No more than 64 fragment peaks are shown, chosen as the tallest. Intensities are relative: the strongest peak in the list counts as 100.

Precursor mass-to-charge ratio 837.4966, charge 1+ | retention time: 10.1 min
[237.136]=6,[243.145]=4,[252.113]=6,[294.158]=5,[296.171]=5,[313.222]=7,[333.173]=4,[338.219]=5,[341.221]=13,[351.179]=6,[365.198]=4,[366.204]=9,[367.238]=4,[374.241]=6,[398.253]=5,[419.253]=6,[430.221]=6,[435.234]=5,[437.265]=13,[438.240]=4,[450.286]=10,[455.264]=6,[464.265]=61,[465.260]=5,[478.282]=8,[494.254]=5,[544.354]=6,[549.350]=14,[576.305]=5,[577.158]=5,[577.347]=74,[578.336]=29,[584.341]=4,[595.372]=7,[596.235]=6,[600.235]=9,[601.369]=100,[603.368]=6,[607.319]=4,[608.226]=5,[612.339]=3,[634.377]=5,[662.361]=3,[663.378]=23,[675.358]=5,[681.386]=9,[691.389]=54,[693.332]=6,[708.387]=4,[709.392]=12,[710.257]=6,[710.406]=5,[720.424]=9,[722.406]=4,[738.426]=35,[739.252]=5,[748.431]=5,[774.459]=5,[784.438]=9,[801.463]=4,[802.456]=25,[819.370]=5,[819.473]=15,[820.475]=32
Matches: {"VHGGLINK": 0.50, "VHGGILNK": 0.50}
Leucine and isoleucine cannot be told apart here.
Peak assignments (top candidate):
237.136: b2
243.145: y2-18
252.113: internal-HGG
294.158: b3
333.173: b4-18
341.221: internal-LIN
351.179: b4
365.198: internal-HGGL
374.241: y3
464.265: b5
465.260: b5 isotope
544.354: y5
549.350: a6
577.347: b6
584.341: y6-17
601.369: y6
691.389: b7
738.426: y7
820.475: p-17

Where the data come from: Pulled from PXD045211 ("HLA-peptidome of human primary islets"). The sample material stems from Homo sapiens. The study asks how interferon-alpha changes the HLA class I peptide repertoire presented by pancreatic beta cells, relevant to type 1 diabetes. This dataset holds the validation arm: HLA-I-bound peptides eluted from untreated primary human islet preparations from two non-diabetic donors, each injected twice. Conditions of this sample: material: pancreatic islets; clinical group: non-diabetic donor; treatment: none (untreated); extract: HLA class I-bound peptides (W6/32 immunoprecipitation). Data were acquired on peptides that had not been treated with a protease. Instrument of acquisition: timsTOF SCP.